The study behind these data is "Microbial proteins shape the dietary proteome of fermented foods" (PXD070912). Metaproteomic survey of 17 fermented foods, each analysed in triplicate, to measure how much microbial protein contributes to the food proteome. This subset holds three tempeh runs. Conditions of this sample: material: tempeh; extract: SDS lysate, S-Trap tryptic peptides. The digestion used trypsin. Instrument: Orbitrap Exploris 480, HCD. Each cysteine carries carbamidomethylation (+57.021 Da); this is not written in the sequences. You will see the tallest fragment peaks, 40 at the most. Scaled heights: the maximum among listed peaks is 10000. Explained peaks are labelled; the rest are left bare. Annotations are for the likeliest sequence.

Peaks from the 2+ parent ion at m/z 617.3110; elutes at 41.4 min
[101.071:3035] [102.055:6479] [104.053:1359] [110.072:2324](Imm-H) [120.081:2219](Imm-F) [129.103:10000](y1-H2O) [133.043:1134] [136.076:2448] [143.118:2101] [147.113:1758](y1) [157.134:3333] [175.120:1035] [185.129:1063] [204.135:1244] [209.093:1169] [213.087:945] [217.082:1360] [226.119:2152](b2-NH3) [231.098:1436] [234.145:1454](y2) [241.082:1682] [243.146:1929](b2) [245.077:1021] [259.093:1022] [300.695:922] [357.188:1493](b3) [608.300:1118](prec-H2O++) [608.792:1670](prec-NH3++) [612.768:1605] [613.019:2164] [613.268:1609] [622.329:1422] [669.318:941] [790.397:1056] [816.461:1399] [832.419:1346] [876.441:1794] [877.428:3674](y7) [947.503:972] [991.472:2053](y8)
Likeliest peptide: NKNPFHFN(deam)SK (confidence 35%)
Neutral mass: 1232.607 Da